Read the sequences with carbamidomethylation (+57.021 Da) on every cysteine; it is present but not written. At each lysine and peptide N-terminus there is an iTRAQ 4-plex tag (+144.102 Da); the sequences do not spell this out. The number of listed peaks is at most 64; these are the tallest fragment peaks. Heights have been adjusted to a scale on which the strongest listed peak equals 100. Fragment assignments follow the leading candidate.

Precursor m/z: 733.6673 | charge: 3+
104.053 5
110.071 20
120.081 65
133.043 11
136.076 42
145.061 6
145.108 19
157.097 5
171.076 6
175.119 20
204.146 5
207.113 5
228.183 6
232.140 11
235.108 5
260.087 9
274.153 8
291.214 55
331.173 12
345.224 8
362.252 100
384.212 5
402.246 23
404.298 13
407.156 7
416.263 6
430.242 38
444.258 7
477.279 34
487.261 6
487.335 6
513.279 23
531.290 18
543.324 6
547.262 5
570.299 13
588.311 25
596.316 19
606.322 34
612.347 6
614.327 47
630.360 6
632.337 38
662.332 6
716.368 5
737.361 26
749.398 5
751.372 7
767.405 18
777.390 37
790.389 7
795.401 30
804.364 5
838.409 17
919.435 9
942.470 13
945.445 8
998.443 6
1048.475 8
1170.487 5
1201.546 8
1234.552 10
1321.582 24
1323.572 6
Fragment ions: 291.214 is y1, 362.252 is y2, 477.279 is y3, 606.322 is y4, 737.361 is y5, 838.409 is y6, 998.443 is y7, 1170.487 is y9, 274.153 is b1, 331.173 is b2, 430.242 is b3, 531.290 is b4, 632.337 is b5, 795.401 is b6, 942.470 is b7, 1201.546 is b10, 345.224 is y2-NH3, 588.311 is y4-H2O, 513.279 is b4-H2O, 614.327 is b5-H2O, 777.390 is b6-H2O, 402.246 is a3, 767.405 is a6, 145.061 is internal-SG, 157.097 is internal-GV, 207.113 is internal-FS-CO, 235.108 is internal-FS, 260.087 is internal-SGD, 407.156 is internal-FSGD, 104.053 is immonium M, 120.081 is immonium F, 133.043 is immonium C(cam), 136.076 is immonium Y, 145.108 is whole tag
Assignment: EGVTTYFSGDCTMEDAK, 99%
Mods: only the fixed ones
Calculated monoisotopic mass: 2197.9751 Da
Error: +2.2 ppm
Intensity explained: 75%
Neutral mass: 2197.980 Da

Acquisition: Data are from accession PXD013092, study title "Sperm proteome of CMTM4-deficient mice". The sample material stems from Mus musculus. Pooled sperm proteins reduced with DTT, alkylated with iodoacetamide, trypsin digested overnight, iTRAQ labelled; analysed on a Q Exactive. Sample details: material: sperm; itraq mix: Cmtm4 knockout and wild type. Enzymatic digestion was performed using trypsin. The data come from Q Exactive.